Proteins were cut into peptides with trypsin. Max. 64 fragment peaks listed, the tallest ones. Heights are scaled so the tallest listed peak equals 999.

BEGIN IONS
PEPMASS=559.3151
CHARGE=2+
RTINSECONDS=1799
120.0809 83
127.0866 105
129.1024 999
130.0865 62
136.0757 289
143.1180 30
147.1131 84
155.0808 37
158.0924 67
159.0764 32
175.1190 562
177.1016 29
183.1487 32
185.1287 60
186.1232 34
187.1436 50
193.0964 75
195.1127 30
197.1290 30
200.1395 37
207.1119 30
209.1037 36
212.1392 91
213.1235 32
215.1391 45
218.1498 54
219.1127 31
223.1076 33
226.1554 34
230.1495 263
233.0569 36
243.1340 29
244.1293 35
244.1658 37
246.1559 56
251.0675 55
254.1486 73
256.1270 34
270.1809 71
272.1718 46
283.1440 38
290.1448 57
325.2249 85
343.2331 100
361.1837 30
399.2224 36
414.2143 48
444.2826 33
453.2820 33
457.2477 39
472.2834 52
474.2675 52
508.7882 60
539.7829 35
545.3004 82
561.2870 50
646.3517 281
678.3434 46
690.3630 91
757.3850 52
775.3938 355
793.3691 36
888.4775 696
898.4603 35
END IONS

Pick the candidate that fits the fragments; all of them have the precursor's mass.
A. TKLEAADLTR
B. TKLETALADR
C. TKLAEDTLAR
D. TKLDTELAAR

TKLETALADR, choice B.

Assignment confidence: near certain
Marked peaks: 158.0924 is y1-NH3 | 175.1190 is y1 | 185.1287 is int(AL) | 212.1392 is b2-H2O | 213.1235 is b2-NH3 | 215.1391 is int(LE-CO) | 230.1495 is b2 | 243.1340 is int(LE) | 290.1448 is y2 | 325.2249 is b3-H2O | 343.2331 is b3 | 361.1837 is y3 | 474.2675 is y4 | 508.7882 is y9^2+ | 545.3004 is y5 | 646.3517 is y6 | 757.3850 is y7-H2O | 775.3938 is y7 | 888.4775 is y8